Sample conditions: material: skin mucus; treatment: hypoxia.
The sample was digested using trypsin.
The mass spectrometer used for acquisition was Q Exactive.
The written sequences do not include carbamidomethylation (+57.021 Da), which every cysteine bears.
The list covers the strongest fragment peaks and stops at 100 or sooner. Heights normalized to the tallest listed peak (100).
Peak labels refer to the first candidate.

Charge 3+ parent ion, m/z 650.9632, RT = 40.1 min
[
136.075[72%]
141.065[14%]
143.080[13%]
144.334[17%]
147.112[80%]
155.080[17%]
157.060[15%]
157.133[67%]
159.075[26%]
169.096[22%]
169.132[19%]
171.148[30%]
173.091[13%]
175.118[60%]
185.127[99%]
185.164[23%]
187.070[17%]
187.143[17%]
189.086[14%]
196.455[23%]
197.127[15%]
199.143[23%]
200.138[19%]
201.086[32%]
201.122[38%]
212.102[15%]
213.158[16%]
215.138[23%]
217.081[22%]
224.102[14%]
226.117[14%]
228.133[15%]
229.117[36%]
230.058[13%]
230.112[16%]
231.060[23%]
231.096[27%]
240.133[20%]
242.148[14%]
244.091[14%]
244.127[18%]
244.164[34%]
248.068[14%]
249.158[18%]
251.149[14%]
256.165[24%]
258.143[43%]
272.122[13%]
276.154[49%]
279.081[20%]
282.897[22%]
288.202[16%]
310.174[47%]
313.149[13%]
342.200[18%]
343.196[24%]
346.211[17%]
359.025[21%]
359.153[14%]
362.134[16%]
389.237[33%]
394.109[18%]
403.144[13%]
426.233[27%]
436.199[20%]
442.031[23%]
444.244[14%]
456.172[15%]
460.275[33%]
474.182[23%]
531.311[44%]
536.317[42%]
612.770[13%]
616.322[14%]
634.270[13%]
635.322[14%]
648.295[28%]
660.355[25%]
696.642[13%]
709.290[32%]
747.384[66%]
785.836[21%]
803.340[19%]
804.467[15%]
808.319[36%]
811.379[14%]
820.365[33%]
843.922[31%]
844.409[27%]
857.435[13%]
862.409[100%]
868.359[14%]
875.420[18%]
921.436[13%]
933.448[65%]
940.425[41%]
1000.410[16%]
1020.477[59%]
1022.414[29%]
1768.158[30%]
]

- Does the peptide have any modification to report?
  Nope.

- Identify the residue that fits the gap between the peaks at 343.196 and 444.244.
  The separation is 101.048, consistent with threonine (T) at residue mass 101.048.

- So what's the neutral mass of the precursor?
  That works out to 1949.868 Da: (m/z − 1.00728) × 3.

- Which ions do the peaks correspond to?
  y1 (147.112); y2 (276.154); y3 (389.237); y4 (460.275); y5 (531.311); y6 (660.355); y7 (747.384); y8 (862.409); y9 (933.448); y10 (1020.477); b2 (185.127); b3 (256.165); b4 (343.196); b5 (444.244); b8 (803.340); y2-18 (258.143); b5-18 (426.233); b10-18 (1000.410); a2 (157.133); internal AAS-18 (212.102); internal AAS (230.112); internal EAA (272.122); internal SEAA (359.153); internal ADSE (403.144)

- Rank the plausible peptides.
  LAASTEDDQSADSEAAIEK - 99%

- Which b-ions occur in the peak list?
  b2, b3, b4, b5 and b8.

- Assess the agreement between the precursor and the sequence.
  Error in ppm: -1.2 (calculated m/z 650.9640).

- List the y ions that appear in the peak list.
  y1, y2, y3, y4, y5, y6, y7, y8, y9 and y10.